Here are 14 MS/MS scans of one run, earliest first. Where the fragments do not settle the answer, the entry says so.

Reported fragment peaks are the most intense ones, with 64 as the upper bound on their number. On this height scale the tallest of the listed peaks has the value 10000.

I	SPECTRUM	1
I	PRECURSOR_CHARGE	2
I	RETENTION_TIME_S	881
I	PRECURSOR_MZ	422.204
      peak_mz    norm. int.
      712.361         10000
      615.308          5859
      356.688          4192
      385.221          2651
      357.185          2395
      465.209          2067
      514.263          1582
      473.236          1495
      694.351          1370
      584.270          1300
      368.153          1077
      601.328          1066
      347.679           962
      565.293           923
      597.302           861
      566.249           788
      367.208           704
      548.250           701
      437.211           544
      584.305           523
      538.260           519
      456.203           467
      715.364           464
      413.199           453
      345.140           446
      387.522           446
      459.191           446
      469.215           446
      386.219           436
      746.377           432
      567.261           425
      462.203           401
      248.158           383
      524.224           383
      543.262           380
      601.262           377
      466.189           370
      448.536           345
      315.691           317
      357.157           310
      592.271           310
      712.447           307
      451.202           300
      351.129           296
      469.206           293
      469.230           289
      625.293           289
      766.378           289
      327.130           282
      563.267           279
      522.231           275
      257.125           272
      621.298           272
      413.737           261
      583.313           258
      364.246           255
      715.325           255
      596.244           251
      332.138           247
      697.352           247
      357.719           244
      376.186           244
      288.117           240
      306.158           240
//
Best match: MPTEHTK
Confidence: near certain, 99%
Runners-up: n/a
Formula: C35H58N10O12S | Theoretical neutral mass: 842.3956 Da | Backbone bonds with an ion: 5 of 6
What each peak is: {"y2": 248.158, "y6-H2O++": 347.679, "y6++": 356.688, "y3-H2O": 367.208, "y3": 385.221, "parent-H2O++": 413.199, "b4": 459.191, "int. PTEH": 465.209, "int. TEHT": 469.206, "y4": 514.263, "b5": 596.244, "y5-H2O": 597.302, "y5": 615.308, "y6-H2O": 694.351, "y6": 712.361}

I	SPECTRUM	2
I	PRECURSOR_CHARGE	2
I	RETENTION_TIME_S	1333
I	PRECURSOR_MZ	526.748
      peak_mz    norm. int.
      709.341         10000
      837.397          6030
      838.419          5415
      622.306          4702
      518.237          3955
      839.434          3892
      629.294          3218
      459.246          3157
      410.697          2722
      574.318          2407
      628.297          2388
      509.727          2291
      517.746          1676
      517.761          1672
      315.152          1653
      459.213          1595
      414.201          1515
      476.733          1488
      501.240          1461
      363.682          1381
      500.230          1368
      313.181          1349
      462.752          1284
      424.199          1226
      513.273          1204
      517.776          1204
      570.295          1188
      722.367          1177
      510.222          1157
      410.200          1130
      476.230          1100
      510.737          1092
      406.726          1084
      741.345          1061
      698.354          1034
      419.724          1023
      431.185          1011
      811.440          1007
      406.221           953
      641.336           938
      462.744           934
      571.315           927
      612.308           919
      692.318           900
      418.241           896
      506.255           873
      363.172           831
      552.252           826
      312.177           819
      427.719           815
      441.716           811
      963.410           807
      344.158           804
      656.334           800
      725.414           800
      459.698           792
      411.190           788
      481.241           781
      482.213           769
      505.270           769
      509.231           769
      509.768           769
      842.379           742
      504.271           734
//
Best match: TNQSYFHR
Confidence: near certain, 99%
Runners-up: n/a
Formula: C46H65N15O14 | Theoretical neutral mass: 1051.4835 Da | Backbone bonds with an ion: 6 of 7
What each peak is: {"y2": 312.177, "b3": 344.158, "y6-H2O++": 410.200, "y6-NH3++": 410.697, "b4": 431.185, "y3": 459.246, "y7++": 476.230, "parent-H2O++": 517.746, "parent-NH3++": 518.237, "y4": 622.306, "y5-NH3": 692.318, "y5": 709.341, "y6": 837.397}

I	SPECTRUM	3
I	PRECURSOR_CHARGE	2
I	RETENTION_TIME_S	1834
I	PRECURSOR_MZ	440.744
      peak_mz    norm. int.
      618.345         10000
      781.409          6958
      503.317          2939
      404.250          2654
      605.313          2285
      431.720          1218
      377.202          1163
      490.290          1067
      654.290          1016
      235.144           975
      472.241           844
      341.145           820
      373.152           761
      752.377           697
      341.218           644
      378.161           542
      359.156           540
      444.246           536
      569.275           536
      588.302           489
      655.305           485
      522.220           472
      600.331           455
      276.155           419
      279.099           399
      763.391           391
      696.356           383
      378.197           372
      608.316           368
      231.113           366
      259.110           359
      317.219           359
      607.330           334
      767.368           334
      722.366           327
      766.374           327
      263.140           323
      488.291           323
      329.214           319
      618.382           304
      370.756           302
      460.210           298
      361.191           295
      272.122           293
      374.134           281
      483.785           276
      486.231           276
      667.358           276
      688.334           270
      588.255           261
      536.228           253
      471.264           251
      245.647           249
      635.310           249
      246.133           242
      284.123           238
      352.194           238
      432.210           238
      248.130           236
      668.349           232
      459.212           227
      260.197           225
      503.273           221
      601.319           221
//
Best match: VYDVSGLK
Confidence: near certain, 99%
Runners-up: n/a
Formula: C40H65N9O13 | Theoretical neutral mass: 879.4702 Da | Backbone bonds with an ion: 6 of 7
What each peak is: {"a2": 235.144, "y2": 260.197, "b2": 263.140, "int. YD": 279.099, "y3": 317.219, "int. DVSG": 359.156, "b3": 378.161, "y4": 404.250, "y5": 503.317, "y6-H2O": 600.331, "y6-NH3": 601.319, "y6": 618.345, "y7-H2O": 763.391, "y7": 781.409}

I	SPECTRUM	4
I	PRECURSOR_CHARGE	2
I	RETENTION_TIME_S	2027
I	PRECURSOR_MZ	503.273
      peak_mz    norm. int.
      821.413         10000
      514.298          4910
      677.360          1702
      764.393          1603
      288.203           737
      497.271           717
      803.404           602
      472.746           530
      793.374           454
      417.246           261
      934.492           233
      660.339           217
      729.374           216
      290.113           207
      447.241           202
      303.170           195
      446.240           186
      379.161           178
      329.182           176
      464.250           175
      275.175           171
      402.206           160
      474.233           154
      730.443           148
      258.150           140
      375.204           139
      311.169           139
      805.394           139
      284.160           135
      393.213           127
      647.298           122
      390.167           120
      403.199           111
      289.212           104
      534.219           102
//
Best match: ALGSYPEIR
Confidence: near certain, 99%
Runners-up: n/a
Formula: C45H72N12O14 | Theoretical neutral mass: 1004.5291 Da | Backbone bonds with an ion: 7 of 8
What each peak is: {"y2": 288.203, "b4-H2O": 311.169, "b4": 329.182, "int. YPE": 390.167, "y7-H2O++": 402.206, "y3": 417.246, "b5-H2O": 474.233, "y4-NH3": 497.271, "y4": 514.298, "y5-NH3": 660.339, "y5": 677.360, "y6": 764.393, "y7-H2O": 803.404, "y7": 821.413, "y8": 934.492}

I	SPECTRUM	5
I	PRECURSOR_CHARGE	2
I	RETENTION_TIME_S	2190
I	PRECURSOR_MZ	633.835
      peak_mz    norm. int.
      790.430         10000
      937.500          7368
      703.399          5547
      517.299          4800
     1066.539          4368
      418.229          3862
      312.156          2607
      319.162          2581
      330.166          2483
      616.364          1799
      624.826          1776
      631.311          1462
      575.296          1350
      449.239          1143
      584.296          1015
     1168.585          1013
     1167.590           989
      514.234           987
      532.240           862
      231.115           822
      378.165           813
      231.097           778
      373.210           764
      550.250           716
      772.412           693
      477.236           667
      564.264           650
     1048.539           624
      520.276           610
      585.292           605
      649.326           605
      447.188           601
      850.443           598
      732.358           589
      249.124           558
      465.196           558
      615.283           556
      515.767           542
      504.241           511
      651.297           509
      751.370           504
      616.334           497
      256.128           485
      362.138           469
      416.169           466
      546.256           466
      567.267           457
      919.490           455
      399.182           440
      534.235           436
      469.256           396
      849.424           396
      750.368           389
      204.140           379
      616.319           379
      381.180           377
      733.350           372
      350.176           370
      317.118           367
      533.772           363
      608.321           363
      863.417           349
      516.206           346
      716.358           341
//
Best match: VTEFSSVVVDGK
Confidence: near certain, 99%
Runners-up: n/a
Formula: C56H91N13O20 | Theoretical neutral mass: 1265.6503 Da | Backbone bonds with an ion: 9 of 11
What each peak is: {"int. TE": 231.097, "b3-H2O": 312.156, "y3": 319.162, "b3": 330.166, "int. SSVV": 373.210, "int. TEF": 378.165, "y4": 418.229, "a4": 449.239, "int. TEFS": 465.196, "y9++": 469.256, "b4": 477.236, "y5": 517.299, "y10++": 533.772, "b5-H2O": 546.256, "b5": 564.264, "y11-H2O++": 575.296, "y11++": 584.296, "y6": 616.364, "parent-H2O++": 624.826, "b6": 651.297, "y7": 703.399, "b7-H2O": 732.358, "b7": 750.368, "y8-H2O": 772.412, "y8": 790.430, "y9-H2O": 919.490, "y9": 937.500, "y10-H2O": 1048.539, "y10": 1066.539, "y11": 1167.590, "y11 13C": 1168.585}

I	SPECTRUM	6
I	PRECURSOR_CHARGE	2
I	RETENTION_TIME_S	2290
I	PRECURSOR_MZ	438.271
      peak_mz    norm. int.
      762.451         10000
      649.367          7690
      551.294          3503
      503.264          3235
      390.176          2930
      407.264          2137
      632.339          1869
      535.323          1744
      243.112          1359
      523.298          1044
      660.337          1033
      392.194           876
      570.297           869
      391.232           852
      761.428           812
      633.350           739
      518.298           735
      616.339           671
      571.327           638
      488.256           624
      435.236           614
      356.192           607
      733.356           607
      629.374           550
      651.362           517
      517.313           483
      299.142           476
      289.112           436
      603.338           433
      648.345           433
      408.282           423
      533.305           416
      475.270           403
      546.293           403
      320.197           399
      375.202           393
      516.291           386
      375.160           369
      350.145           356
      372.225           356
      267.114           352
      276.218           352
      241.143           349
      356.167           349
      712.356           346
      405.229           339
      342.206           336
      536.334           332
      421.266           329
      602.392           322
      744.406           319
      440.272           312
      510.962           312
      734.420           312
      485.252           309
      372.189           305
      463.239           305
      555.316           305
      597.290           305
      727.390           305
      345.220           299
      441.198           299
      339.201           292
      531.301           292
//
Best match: ILNQFIK
Confidence: near certain, 98%
Runners-up: n/a
Formula: C42H70N10O10 | Theoretical neutral mass: 874.5276 Da | Backbone bonds with an ion: 5 of 6 | Protein's organism: Phocaeicola dorei
What each peak is: {"int. LNQ": 356.192, "int. NQF": 390.176, "y3": 407.264, "int. LNQF": 503.264, "y4-H2O": 517.313, "y4-NH3": 518.298, "y4": 535.323, "b5": 616.339, "y5-NH3": 632.339, "y5": 649.367, "y6": 762.451}

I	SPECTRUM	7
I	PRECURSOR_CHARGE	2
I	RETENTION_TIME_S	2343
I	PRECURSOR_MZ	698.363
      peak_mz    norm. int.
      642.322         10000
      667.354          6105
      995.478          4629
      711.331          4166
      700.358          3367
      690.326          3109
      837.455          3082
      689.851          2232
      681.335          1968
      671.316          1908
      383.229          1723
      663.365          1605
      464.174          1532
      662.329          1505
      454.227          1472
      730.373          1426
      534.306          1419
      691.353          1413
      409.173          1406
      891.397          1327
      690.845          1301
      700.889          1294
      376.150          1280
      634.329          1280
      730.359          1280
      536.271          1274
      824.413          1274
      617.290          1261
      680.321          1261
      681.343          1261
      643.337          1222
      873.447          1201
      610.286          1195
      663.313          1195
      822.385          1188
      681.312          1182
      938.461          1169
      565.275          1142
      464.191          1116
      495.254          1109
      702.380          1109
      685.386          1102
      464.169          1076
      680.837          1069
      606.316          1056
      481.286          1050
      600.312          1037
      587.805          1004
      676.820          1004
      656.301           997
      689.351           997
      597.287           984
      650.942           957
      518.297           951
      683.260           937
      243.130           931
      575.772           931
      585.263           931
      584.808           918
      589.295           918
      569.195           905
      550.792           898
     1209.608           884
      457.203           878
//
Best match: SVTIGNLTDAYNK
Confidence: near certain, 99%
Runners-up: n/a
Formula: C60H98N16O22 | Theoretical neutral mass: 1394.7042 Da | Backbone bonds with an ion: 7 of 12
What each peak is: {"b4-H2O": 383.229, "y4": 495.254, "y5": 610.286, "b7": 685.386, "parent-H2O++": 689.351, "parent-NH3++": 689.851, "y6": 711.331, "y7": 824.413, "y8": 938.461, "y9": 995.478, "y11": 1209.608}

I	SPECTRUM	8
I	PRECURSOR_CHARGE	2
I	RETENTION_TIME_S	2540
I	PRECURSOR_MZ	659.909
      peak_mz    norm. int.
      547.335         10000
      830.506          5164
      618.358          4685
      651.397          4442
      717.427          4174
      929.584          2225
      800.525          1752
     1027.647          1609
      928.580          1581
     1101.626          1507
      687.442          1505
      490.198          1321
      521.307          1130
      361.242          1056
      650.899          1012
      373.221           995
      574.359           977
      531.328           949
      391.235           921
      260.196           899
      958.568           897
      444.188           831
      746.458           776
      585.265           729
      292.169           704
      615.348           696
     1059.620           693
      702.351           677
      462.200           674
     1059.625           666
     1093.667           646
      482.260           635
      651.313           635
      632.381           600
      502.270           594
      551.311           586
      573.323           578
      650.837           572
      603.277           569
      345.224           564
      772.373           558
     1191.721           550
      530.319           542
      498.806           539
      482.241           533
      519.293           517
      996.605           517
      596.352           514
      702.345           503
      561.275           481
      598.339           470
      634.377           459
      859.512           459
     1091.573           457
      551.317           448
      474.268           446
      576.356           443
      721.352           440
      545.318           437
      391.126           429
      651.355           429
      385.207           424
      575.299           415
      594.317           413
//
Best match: KYVQLLNVTLK
Confidence: near certain, 99%
Runners-up: n/a
Formula: C62H107N15O16 | Theoretical neutral mass: 1317.8020 Da | Backbone bonds with an ion: 8 of 10
What each peak is: {"y2": 260.196, "b2": 292.169, "y3": 361.242, "b3-H2O": 373.221, "b3": 391.235, "b4-NH3": 502.270, "b4": 519.293, "b9-H2O++": 521.307, "b9++": 530.319, "y5": 574.359, "b5-NH3": 615.348, "b5": 632.381, "parent-H2O++": 650.899, "parent-NH3++": 651.397, "y6": 687.442, "y7": 800.525, "b7": 859.512, "y8": 928.580, "b8": 958.568, "y9": 1027.647, "b9": 1059.620}

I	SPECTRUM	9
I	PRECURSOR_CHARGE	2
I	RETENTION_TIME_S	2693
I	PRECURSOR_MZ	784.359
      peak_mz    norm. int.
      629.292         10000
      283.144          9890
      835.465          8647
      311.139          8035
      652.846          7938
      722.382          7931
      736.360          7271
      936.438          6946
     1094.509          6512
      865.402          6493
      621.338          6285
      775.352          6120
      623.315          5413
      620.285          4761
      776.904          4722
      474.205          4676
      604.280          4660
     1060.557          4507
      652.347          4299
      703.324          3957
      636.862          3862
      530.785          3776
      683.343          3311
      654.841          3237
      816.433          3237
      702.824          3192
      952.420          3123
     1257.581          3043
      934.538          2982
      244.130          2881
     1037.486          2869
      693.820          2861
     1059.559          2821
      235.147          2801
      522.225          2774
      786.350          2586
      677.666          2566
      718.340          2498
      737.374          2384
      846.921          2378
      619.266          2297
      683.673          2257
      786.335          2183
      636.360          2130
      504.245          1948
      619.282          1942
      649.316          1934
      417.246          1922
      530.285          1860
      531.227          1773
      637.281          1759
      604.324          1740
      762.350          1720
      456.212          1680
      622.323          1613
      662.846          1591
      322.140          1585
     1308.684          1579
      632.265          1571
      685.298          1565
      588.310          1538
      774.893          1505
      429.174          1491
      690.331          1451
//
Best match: YFYGTAEDGFEIR
Confidence: near certain, 99%
Runners-up: n/a
Formula: C73H98N16O23 | Theoretical neutral mass: 1566.6991 Da | Backbone bonds with an ion: 9 of 12
What each peak is: {"a2": 283.144, "b2": 311.139, "int. YGT": 322.140, "y3": 417.246, "b3": 474.205, "b4": 531.227, "a5": 604.280, "y11-H2O++": 620.285, "y5": 621.338, "y11++": 629.292, "b5": 632.265, "b6-H2O": 685.298, "y12-H2O++": 693.820, "y12++": 702.824, "y12++ 13C": 703.324, "y6-H2O": 718.340, "y6": 736.360, "parent-H2O++": 775.352, "y7": 865.402, "y8": 936.438, "y9": 1037.486, "y10": 1094.509, "y11": 1257.581}

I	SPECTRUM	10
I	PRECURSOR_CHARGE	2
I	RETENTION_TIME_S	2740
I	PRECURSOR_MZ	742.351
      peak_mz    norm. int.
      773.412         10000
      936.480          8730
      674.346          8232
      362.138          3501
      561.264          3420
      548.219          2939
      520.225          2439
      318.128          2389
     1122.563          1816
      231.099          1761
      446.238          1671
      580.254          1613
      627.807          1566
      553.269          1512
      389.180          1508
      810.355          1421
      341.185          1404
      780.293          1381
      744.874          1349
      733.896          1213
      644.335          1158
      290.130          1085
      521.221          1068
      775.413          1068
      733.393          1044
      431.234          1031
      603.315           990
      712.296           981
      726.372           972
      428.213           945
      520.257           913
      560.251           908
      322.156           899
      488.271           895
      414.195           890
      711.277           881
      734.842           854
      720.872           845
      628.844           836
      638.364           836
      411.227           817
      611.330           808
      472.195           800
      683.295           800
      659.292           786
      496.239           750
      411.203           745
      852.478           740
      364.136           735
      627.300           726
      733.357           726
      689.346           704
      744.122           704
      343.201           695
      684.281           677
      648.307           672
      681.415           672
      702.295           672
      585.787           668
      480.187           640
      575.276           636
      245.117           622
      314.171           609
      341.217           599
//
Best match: TEMWYVIDNAGGK
Confidence: near certain, 99%
Runners-up: n/a
Formula: C66H98N16O21S | Theoretical neutral mass: 1482.6813 Da | Backbone bonds with an ion: 7 of 12
What each peak is: {"b2": 231.099, "int. MW": 318.128, "b3": 362.138, "y5": 446.238, "a4": 520.225, "b4": 548.219, "y10-NH3++": 553.269, "y6": 561.264, "y11++": 627.300, "y7": 674.346, "b5": 711.277, "y8": 773.412, "b6": 810.355, "y9": 936.480, "y10": 1122.563}

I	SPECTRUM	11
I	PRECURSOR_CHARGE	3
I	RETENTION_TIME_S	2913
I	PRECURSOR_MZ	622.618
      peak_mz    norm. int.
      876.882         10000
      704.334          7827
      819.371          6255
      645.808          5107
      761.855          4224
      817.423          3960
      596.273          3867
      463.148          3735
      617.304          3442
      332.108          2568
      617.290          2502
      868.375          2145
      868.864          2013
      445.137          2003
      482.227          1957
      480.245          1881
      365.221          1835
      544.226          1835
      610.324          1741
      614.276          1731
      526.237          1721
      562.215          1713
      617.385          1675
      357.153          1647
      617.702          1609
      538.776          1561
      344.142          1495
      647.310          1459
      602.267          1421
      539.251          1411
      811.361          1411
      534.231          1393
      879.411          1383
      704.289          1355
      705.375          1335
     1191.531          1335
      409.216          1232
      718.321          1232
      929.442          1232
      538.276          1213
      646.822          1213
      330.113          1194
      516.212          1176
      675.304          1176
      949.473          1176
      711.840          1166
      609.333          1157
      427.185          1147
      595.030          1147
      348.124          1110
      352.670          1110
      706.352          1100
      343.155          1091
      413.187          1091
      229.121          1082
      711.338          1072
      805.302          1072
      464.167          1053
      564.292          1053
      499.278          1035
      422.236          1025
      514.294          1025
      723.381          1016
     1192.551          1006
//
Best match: IDDTMVNEMLSHDAFK
Confidence: near certain, 99%
Runners-up: n/a
Formula: C79H124N20O28S2 | Theoretical neutral mass: 1864.8335 Da | Backbone bonds with an ion: 12 of 15 | Protein's organism: Phocaeicola dorei
What each peak is: {"b2": 229.121, "int. DTM-H2O": 330.113, "int. DDT": 332.108, "b3": 344.142, "int. DTM": 348.124, "y6++": 352.670, "y3": 365.221, "y7++": 409.216, "b4-H2O": 427.185, "int. DDTM": 463.148, "y4": 480.245, "y9++": 539.251, "y10++": 596.273, "y5": 617.304, "y11++": 645.808, "a6": 647.310, "b6": 675.304, "y6": 704.334, "y12++": 711.338, "y12++ 13C": 711.840, "y13++": 761.855, "y7": 817.423, "y14++": 819.371, "y15-NH3++": 868.375, "y15++": 876.882, "y10": 1191.531}

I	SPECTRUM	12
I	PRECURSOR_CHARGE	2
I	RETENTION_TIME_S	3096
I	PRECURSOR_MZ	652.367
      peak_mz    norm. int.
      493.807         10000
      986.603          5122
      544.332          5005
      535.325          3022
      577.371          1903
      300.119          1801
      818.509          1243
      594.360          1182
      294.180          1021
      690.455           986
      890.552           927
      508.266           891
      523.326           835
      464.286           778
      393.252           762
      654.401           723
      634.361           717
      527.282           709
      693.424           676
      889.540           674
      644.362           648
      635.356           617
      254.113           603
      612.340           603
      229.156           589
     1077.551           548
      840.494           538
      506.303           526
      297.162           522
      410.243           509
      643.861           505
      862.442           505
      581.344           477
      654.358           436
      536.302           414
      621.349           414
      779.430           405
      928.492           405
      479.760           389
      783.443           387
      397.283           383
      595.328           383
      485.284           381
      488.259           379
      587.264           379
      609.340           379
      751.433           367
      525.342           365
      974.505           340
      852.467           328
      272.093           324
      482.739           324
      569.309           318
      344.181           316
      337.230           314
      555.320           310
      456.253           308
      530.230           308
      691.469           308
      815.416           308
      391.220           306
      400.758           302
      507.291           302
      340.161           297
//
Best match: DTTPAQIIAVFK
Confidence: near certain, 99%
Runners-up: n/a
Formula: C60H98N14O18 | Theoretical neutral mass: 1302.7184 Da | Backbone bonds with an ion: 9 of 11 | Protein's organism: Phocaeicola dorei
What each peak is: {"y2": 294.180, "b3-H2O": 300.119, "y3": 393.252, "int. IIAV": 397.283, "y4": 464.286, "y9-NH3++": 485.284, "y9++": 493.807, "int. PAQII": 523.326, "y10-H2O++": 535.325, "y10++": 544.332, "y5": 577.371, "int. PAQIIA": 594.360, "parent-NH3++": 643.861, "parent-NH3++ 13C": 644.362, "y6": 690.455, "y7": 818.509, "y8": 889.540, "y9": 986.603}

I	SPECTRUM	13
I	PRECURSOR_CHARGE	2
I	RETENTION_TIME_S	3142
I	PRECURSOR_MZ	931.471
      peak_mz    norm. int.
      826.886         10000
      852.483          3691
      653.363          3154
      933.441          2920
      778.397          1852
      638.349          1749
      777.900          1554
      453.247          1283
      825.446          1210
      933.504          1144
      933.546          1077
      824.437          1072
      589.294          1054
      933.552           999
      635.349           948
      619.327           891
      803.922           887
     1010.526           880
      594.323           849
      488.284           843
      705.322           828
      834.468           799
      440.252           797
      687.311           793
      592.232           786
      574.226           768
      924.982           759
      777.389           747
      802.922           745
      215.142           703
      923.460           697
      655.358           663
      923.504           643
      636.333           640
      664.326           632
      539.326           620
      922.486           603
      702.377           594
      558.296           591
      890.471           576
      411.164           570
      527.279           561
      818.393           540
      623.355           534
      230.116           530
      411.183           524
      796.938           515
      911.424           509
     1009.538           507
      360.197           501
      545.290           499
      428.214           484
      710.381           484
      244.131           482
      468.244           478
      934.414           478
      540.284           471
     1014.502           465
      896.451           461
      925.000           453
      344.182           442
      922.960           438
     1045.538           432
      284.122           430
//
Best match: EQGGGYLLDNILDAAGQK
Confidence: very likely, 90%
Runners-up: n/a
Formula: C80H128N22O29 | Theoretical neutral mass: 1860.9218 Da | Backbone bonds with an ion: 7 of 17 | Protein's organism: Phocaeicola dorei
What each peak is: {"a2": 230.116, "b5-H2O": 411.164, "b6-H2O": 574.226, "y6": 589.294, "b6": 592.232, "b7-H2O": 687.311, "y7": 702.377, "b7": 705.322, "y16++": 802.922, "b8": 818.393, "parent-NH3++": 922.960, "parent-NH3++ 13C": 923.460, "b9": 933.441}

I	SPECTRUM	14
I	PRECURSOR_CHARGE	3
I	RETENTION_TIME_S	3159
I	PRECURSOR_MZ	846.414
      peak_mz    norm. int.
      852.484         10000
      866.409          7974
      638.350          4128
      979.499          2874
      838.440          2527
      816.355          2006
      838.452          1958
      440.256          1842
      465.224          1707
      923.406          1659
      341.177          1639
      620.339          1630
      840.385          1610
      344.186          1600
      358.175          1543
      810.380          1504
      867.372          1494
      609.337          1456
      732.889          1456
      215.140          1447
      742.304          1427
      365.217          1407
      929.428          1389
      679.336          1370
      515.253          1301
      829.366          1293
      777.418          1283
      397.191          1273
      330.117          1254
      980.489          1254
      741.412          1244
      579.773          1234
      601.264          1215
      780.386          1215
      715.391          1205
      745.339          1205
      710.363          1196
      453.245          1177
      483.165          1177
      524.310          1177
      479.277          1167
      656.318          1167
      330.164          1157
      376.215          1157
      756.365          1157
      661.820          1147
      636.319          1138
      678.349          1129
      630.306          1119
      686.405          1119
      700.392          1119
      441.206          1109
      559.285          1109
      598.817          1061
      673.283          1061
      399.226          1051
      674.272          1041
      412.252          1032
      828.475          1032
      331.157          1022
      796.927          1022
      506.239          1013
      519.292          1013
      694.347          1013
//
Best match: AVSNSNNEIVEISNSLGMESAMLK
Confidence: toss-up, 60%
Runners-up: n/a
What each peak is: {"b5-H2O": 441.206, "y6": 678.349, "b8": 816.355, "y8": 866.409, "b9": 929.428, "y9": 979.499}

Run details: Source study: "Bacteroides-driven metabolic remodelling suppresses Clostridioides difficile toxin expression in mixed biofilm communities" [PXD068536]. In terms of species, the sample is from Phocaeicola dorei CL02T00C15. The sample: strain: CL02T00C15; medium: SAB+ broth. Peptides were generated by digestion with trypsin. Acquisition instrument: timsTOF Pro.